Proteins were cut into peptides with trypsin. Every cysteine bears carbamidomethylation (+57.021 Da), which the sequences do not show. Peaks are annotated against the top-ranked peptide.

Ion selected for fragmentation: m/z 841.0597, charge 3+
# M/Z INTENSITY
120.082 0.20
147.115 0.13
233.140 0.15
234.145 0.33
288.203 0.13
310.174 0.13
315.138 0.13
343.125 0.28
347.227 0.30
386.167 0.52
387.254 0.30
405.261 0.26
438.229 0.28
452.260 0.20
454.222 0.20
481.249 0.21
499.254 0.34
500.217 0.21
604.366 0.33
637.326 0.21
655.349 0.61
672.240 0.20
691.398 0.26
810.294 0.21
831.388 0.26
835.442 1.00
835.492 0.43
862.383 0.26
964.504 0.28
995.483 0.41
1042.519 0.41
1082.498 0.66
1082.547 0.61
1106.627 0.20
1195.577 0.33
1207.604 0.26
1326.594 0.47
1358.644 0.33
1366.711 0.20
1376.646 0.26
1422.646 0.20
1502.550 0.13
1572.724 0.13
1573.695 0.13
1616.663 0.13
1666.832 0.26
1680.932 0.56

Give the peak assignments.
| m/z | ion |
|---|---|
| 147.115 | y1+ +K |
| 234.145 | y2+ +S |
| 347.227 | y3+ +I |
| 604.366 | y6+ +SVA |
| 691.398 | y7+ +S |
| 835.442 | y9+ +GS |
| 995.483 | y10+ +C |
| 1082.498 | y11+ +S |
| 1195.577 | y12+ +I |
| 1572.724 | y15+ +DDF |
| 386.167 | b4+ |
| 499.254 | b5+ +I |
| 655.349 | b7+ +GV |
| 481.249 | b5-H2O+ |
| 637.326 | b7-H2O+ |
| 1422.646 | b13-NH3+ |
| 120.082 | imm F |

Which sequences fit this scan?
ADQAIGVYMDDFISCGSSSVAISK - 99%